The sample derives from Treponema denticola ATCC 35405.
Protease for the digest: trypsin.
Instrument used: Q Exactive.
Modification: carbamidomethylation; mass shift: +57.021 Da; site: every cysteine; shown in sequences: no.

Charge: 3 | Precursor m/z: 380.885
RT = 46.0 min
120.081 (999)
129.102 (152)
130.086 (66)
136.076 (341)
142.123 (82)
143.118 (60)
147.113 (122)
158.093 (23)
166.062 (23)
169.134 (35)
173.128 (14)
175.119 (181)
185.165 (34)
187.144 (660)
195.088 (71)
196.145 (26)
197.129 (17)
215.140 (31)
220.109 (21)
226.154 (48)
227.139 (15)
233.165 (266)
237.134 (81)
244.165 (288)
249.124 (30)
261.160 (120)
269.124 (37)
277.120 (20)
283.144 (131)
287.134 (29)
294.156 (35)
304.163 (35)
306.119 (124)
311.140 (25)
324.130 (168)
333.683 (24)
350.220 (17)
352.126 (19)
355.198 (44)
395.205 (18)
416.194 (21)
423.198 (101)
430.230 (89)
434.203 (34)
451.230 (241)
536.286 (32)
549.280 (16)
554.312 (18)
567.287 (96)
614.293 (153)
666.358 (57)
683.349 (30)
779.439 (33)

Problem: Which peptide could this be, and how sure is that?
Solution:
1. TIFLVHGEPK (prob. 99%)

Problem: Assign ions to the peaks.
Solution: 120.08: imm. F | 129.10: y1-H2O | 130.09: y1-NH3 | 147.11: y1 | 187.14: a2 | 195.09: HG internal | 197.13: b2-H2O | 215.14: b2 | 226.15: y2-H2O | 227.14: y2-NH3 | 233.17: IF-CO internal | 237.13: VH internal | 244.17: y2 | 261.16: IF internal | 294.16: VHG internal | 306.12: HGE-H2O internal | 324.13: HGE internal | 333.68: y6(2+) | 350.22: LVH internal | 355.20: y3-H2O | 423.20: VHGE internal | 430.23: y4 | 549.28: y5-H2O | 567.29: y5 | 666.36: y6 | 779.44: y7

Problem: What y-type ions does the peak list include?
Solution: y1, y2, y4, y5, y6 and y7.

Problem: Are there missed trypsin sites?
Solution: None were missed.